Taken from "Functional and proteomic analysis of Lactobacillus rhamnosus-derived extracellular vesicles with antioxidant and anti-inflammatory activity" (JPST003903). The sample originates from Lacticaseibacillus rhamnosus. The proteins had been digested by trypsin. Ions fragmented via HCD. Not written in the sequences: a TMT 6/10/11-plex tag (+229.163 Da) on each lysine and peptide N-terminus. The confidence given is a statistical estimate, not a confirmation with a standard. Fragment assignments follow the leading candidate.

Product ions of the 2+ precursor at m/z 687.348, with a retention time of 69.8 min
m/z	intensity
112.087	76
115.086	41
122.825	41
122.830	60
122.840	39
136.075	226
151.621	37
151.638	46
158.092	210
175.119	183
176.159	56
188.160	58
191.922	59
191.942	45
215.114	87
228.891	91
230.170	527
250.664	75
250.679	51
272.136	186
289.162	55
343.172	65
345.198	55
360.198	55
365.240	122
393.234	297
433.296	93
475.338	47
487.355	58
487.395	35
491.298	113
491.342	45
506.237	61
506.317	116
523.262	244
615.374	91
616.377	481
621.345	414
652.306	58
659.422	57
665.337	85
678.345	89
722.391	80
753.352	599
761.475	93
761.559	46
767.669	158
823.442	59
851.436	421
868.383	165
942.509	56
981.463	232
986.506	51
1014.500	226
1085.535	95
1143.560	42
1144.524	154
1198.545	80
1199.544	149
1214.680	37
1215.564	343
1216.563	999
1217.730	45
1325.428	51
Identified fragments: 753.352 is y7+ | 230.170 is cleaved tag | 851.436 is b5+ | 621.345 is b3+ | 393.234 is b1+ | 523.262 is y5+ | 981.463 is y9+ | 1014.500 is b6+ | 136.075 is imm Y | 158.092 is y1-NH3+ | 272.136 is y3-NH3+ | 175.119 is y1+ | 868.383 is y8+ | 365.240 is a1+ | 506.317 is b2+ | 1085.535 is b7+ | 678.345 is precursor-H2O++ | 215.114 is y2-NH3+ | 722.391 is b4+ | 112.087 is imm R-NH3 | 343.172 is y4-NH3+ | 506.237 is y5-NH3+ | 823.442 is a5+ | 652.306 is y6+ | 360.198 is y4+ | 289.162 is y3+ | 986.506 is a6+
Peptide matches:
1) YLDTEYAGGR 0.99
Modified residues: only the fixed ones | Monoisotopic mass: 1372.6826 Da | Share of listed intensity explained: 55% | Cleavages seen: 8 of 9 | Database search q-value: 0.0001 | Protein's organism: Lacticaseibacillus rhamnosus